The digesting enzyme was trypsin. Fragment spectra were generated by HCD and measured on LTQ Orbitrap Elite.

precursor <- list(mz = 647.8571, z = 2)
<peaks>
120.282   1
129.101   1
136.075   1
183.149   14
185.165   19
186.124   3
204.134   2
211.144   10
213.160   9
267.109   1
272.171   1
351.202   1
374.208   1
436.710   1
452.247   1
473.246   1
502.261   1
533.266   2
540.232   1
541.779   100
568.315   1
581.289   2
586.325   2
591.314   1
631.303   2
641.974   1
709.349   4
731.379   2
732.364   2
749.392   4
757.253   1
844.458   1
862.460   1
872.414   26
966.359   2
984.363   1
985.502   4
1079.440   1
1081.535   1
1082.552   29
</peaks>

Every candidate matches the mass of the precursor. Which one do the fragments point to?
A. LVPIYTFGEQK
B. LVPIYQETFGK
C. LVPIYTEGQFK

LVPIYQETFGK (B).

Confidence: confident
Peaks accounted for:
204.134 y_2
351.202 y_3
452.247 y_4
581.289 y_5
709.349 y_6
872.414 y_7
436.710 y_7++
985.502 y_8
1082.552 y_9
541.779 y_9++
591.314 y_10++
213.160 b_2
129.101 y_1-H2O
186.124 y_2-H2O
533.266 y_9-NH3++
185.165 a_2
183.149 internal PI-CO
211.144 internal PI
374.208 internal PIY
136.075 Imm-Y